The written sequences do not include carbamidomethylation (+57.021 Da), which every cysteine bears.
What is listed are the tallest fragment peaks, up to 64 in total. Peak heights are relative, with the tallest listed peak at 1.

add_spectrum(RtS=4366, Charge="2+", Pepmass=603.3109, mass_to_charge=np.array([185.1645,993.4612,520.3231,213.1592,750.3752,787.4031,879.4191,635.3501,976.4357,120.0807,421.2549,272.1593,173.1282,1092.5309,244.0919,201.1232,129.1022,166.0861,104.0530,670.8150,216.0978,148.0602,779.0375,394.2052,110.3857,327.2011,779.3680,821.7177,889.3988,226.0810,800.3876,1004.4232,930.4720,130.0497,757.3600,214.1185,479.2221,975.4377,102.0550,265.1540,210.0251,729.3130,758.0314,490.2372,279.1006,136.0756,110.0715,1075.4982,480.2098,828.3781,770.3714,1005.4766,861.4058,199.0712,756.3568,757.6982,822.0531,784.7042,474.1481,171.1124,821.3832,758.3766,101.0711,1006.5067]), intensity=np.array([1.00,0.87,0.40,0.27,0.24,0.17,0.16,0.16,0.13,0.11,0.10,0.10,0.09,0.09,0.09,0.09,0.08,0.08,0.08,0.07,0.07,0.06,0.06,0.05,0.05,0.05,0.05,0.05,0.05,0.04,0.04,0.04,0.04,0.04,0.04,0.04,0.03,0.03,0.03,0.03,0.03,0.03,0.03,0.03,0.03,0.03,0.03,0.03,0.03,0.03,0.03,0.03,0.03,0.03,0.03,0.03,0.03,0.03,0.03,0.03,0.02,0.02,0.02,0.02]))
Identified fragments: 166.0861 is y1 | 265.1540 is y2 | 421.2549 is y3 | 520.3231 is y4 | 635.3501 is y5 | 750.3752 is y6 | 879.4191 is y7 | 993.4612 is y8 | 1092.5309 is y9 | 213.1592 is b2 | 327.2011 is b3 | 861.4058 is y7-H2O | 976.4357 is y8-NH3 | 1075.4982 is y9-NH3 | 185.1645 is a2 | 214.1185 is int(VN) | 216.0978 is int(NE-CO) | 226.0810 is int(NE-H2O) | 244.0919 is int(NE) | 474.1481 is int(NEDD) | 102.0550 is immonium E | 120.0807 is immonium F
Sequences that fit:
- LVNEDDVRVF, probability 99%
Modified residues: none
Theoretical neutral mass: 1204.6088 Da
Explained intensity: 68%
Bonds covered: 9 of 9
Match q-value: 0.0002
Protein match: RNA-binding protein 12B (RBM12B, Q8IXT5)
Position in protein: 165-174
Observed mass: 1204.607 Da

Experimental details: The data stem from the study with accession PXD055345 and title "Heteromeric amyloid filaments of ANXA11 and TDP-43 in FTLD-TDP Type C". The sample comes from Homo sapiens. Recorded for this sample: material: prefrontal cortex, sarkosyl-insoluble filament extract; clinical group: FTLD-TDP type C; extract: sarkosyl-insoluble, chymotrypsin digest; fraction: 1. For digestion, chymotrypsin was used. The instrument in this experiment was Q Exactive Plus; ions were fragmented by HCD.